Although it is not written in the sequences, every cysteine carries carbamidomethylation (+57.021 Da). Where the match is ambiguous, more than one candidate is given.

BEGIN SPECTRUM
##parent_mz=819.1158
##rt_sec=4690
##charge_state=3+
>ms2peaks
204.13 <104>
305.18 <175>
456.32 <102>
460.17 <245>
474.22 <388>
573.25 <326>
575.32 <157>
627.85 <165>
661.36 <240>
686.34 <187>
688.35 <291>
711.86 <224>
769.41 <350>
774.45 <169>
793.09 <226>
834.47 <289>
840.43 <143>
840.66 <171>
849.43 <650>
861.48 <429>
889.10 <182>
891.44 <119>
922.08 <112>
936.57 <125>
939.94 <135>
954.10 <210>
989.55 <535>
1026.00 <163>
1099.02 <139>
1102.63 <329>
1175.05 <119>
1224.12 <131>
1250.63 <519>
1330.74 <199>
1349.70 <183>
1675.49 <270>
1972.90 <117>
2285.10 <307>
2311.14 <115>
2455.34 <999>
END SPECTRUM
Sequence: NAILSSLNAGFLPICTGGGGVPVIK
Reliability: 60%
Assignments:
456.32 y4
627.85 y13^2
2455.34 precursor

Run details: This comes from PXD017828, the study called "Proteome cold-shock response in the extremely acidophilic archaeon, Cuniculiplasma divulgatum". The sample was prepared from Cuniculiplasma divulgatum. Recorded for this sample: strain: S5 (JCM 30642T); material: cells; medium: modified DSMZ medium 88. The protease here was trypsin.